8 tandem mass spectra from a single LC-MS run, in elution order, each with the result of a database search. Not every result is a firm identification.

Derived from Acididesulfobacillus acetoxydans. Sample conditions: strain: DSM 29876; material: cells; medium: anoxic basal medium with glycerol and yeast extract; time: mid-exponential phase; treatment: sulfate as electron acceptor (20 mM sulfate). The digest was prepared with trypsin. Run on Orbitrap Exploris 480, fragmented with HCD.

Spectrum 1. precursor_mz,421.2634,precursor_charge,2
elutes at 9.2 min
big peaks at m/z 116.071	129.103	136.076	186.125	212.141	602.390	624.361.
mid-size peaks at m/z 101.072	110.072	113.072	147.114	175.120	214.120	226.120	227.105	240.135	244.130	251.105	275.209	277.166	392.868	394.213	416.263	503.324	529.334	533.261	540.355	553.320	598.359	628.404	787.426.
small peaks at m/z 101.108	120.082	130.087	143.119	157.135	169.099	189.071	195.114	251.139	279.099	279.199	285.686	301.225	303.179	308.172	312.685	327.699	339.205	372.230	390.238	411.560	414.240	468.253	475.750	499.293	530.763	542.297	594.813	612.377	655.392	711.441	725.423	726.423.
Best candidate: not identified

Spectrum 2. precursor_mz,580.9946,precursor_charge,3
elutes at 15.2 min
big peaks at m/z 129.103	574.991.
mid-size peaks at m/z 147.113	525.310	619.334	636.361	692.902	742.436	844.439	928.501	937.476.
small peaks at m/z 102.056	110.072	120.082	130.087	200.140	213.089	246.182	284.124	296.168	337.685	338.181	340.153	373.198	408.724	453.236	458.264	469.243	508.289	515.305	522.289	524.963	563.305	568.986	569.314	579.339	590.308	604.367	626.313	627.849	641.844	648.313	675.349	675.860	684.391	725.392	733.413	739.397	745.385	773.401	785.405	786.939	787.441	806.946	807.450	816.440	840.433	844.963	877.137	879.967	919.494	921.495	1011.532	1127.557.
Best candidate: not identified

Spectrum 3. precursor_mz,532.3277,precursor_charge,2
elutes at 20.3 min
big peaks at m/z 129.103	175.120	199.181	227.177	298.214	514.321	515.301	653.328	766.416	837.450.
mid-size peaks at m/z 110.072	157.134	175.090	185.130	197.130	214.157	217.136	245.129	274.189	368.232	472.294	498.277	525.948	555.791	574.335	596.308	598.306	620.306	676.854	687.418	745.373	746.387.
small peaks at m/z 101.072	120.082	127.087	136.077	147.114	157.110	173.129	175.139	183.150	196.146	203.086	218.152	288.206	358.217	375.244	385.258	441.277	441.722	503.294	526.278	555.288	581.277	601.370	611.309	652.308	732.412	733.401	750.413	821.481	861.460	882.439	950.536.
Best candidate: unknown

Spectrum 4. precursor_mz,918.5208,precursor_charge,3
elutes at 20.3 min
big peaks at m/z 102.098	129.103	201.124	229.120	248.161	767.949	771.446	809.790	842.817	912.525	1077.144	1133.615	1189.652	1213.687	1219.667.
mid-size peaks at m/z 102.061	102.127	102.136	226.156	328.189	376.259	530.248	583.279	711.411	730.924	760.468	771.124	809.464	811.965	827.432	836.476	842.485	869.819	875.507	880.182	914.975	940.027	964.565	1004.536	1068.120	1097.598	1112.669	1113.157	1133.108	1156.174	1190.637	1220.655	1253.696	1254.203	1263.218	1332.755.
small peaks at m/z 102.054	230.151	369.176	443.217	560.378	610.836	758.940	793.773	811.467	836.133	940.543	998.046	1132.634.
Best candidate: no confident match

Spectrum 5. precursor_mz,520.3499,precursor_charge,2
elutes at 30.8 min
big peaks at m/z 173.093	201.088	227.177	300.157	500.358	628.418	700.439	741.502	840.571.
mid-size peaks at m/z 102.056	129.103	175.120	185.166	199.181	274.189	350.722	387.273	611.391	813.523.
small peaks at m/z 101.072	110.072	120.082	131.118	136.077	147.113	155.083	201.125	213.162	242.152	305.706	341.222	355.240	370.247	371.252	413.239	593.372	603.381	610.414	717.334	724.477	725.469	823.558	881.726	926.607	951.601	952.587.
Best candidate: ILIPTTLIR - highly likely, 85%
Monoisotopic mass: 1038.6801 Da
Intensity explained: 21%
Protein: Acyl-CoA dehydrogenase member 9, mitochondrial (DEACI_1775, A0A8S0WFK1)
Fragment assignments: 175.120 -> y1, 199.181 -> a2, 227.177 -> b2, 350.722 -> y6^2, 603.381 -> y5, 700.439 -> y6, 813.523 -> y7, 926.607 -> y8
Probable co-eluting peptide: AEVLQILVR [z=2] - 201.088 -> b2, 274.189 -> y2, 300.157 -> b3, 387.273 -> y3, 413.239 -> b4, 500.358 -> y4, 628.418 -> y5, 741.502 -> y6, 840.571 -> y7

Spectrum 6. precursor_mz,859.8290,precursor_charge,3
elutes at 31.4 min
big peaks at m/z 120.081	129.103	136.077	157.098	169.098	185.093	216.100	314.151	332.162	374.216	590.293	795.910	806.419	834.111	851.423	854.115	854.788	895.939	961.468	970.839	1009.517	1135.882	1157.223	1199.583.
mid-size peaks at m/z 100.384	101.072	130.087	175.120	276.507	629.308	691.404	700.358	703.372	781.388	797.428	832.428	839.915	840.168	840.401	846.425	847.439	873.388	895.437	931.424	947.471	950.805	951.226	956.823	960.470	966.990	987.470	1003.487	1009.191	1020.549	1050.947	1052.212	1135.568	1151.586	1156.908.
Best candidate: no peptide assigned

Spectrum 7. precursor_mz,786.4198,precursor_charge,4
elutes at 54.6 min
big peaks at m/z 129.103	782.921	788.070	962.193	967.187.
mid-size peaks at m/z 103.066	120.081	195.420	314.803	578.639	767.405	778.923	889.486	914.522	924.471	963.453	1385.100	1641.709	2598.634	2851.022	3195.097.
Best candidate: not identified

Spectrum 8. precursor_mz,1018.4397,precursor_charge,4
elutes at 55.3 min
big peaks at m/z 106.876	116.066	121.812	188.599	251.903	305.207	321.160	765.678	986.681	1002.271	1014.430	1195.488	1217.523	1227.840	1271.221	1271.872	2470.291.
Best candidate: none found